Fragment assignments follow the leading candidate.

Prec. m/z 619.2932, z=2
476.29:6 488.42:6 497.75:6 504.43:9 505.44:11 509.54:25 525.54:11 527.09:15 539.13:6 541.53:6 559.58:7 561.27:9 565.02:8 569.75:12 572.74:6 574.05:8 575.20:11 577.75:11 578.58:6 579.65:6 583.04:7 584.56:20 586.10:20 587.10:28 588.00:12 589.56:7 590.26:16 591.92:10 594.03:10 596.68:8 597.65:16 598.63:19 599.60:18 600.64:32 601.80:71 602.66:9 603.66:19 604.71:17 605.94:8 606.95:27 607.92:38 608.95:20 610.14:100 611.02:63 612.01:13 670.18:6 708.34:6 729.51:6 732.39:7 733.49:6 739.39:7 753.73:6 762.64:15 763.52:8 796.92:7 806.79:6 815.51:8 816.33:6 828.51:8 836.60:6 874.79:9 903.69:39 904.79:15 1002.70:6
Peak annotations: y9++ 509.54 | precursor-H2O++ 610.14 | b7 762.64 | b7 iso1 763.52 | b8-H2O 815.51 | y8 903.69 | y8 iso1 904.79
Peptide: YGNPTTQATER
Probability correct: 99%
Elemental formula: C51H80N16O20
Monoisotopic mass: 1236.5735 Da
Backbone bonds with an ion: 3 of 10

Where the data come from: The biological material was derived from Selaginella moellendorffii. Sample conditions: run type: fraction series; material: green tissue; extract: native protein extract, size exclusion chromatography; fraction: SEC fraction 20. The peptides come from proteins digested with trypsin. Tandem mass spectra were obtained on Orbitrap Fusion Lumos. The fragment scans are low resolution (about ±0.5 m/z).